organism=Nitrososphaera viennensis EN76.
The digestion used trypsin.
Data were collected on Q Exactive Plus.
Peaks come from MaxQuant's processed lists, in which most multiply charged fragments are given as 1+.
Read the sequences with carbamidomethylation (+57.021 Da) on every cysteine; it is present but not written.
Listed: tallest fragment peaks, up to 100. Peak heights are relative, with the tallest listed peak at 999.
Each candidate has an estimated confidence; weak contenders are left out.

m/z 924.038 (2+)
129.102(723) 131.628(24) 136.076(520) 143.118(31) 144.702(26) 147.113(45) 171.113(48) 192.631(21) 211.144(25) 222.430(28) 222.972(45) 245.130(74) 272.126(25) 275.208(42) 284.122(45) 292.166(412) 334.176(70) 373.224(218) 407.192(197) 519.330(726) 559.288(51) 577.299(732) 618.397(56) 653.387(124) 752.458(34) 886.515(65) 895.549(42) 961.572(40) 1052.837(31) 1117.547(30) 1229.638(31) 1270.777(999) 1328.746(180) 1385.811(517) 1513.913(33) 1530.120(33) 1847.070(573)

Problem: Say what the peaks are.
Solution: y1 at 147.11, y2 at 275.21, y4 at 519.33, y5 at 618.40, y8 at 961.57, y11 at 1270.78, y12 at 1385.81, y13 at 1513.91, b2 at 171.11, b3 at 334.18, b5 at 577.30, b12 at 1328.75, y1-H2O at 129.10, b5-H2O at 559.29, a2 at 143.12, p at 1847.07, int(PI) at 211.14, int(PF) at 245.13, int(YK) at 292.17, int(PFK) at 373.22, int(YKD) at 407.19, int(PIVTEI) at 653.39, immonium Y at 136.08

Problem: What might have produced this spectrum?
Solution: GIYKDPIVTEIVPFKK - 0.99